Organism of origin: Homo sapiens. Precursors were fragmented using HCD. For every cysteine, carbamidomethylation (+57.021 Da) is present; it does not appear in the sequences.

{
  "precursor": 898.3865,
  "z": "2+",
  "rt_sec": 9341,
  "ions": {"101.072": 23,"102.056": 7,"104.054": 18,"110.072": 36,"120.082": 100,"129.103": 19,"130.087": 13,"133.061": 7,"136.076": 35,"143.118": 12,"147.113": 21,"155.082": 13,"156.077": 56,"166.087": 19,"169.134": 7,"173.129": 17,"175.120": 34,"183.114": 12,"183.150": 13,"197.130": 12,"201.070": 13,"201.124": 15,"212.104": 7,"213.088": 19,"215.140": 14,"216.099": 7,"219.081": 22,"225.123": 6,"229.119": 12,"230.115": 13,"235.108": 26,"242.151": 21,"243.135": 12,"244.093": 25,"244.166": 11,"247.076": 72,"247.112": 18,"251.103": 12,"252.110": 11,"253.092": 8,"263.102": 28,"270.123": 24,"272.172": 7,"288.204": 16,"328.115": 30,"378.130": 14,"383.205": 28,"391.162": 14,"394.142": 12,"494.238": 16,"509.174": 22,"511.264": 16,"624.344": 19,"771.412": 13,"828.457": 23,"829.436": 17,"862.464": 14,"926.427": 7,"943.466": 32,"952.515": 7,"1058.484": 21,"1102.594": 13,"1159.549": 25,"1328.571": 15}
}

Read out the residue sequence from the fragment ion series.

The 2+ precursor at m/z 898.3865 corresponds to a neutral mass of 1794.758 Da.

The y series is read from the C-terminus and starts from water plus a proton (19.018):
y1 156.077: +137.059 = H
y2 270.123: +114.046 = N
y3 383.205: +113.082 = L/I
y4 511.264: +128.059 = Q
y5 624.344: +113.080 = L/I
y6 771.412: +147.068 = F
y8 943.466: +172.054 = a mass that would fit D + G
y9 1058.484: +115.018 = D
y10 1159.549: +101.065 = T
Last y ion to MH+: 636.22 = an unassigned stretch

b series (read from the N-terminus; start 1.007, a proton):
b2 247.076: +246.069 = a mass that would fit D + M
b3 394.142: +147.066 = F
b4 509.174: +115.032 = D

Across the two ladders, b 509.174 to the complement of y 1159.549: 128.05 = Q

Result: <gap 246.069>FDQTD<gap 172.054>FLQLNH, incomplete where a mass is shown. L is written for L/I.

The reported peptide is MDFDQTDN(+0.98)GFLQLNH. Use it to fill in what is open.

MD accounts for the 246.069 gap (calc. 246.067).
N(+0.98)G accounts for the 172.054 gap (calc. 172.048).
Calculated mass 1794.752 Da; observed 1794.758 Da.

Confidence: 99%
Peak assignments: 120.082 imm(F), 247.076 b2+, 156.077 y1+, 110.072 imm(H), 943.466 y8+, 383.205 y3+, 263.102 int. DF, 235.108 int. DF-CO, 1159.549 y10+, 244.093 int. DQ, 270.123 y2+, 101.072 imm(Q), 219.081 a2+, 509.174 b4+, 242.151 int. LQ, 1058.484 y9+, 624.344 y5+, 104.054 imm(M), 511.264 y4+, 494.238 y4-NH3+, 378.130 int. DFD, 391.162 int. FDQ, 771.412 y6+, 230.115 int. QT, 394.142 b3+, 252.110 y2-H2O+, 253.092 y2-NH3+, 216.099 int. DQ-CO, 212.104 int. QT-H2O, 926.427 y8-NH3+